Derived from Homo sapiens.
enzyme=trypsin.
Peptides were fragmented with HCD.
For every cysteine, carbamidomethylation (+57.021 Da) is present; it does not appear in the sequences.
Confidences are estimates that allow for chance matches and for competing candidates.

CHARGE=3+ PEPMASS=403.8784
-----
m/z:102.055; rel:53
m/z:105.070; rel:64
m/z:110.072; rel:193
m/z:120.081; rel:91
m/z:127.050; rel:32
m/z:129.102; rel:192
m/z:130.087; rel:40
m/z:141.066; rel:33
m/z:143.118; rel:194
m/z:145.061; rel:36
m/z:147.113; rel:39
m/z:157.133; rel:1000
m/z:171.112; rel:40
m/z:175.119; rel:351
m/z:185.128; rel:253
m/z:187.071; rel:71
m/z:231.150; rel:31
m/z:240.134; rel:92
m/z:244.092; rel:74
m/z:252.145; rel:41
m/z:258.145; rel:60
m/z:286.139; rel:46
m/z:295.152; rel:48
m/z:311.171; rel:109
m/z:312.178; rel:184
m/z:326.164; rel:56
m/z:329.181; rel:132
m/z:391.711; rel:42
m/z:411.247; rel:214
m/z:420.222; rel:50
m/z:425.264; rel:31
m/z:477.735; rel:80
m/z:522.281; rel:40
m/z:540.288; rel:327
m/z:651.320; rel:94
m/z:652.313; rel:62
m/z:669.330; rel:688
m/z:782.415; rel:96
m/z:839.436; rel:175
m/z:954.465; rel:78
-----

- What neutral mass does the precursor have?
  Neutral mass = 3 × (m/z − 1.00728) = 1208.613 Da.

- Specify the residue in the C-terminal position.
  Arginine (R)

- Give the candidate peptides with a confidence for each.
  ALAN(deam)GIEEVHR - confident, 99%

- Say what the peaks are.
  y1 +R at 175.119 | y2 +H at 312.178 | y3 +V at 411.247 | y4 +E at 540.288 | y5 +E at 669.330 | y6 +I at 782.415 | y6^2 at 391.711 | y7 +G at 839.436 | y7^2 at 420.222 | y8 +N(deam) at 954.465 | y8^2 at 477.735 | b2 +AL at 185.128 | y2-17 at 295.152 | y4-18 at 522.281 | y5-18 at 651.320 | y5-18^2 at 326.164 | a2 at 157.133 | int. GI-28 at 143.118 | int. GI at 171.112 | int. AN(deam) at 187.071 | int. AN(deam)G at 244.092 | int. N(deam)GI at 286.139 | Imm-E at 102.055 | Imm-H at 110.072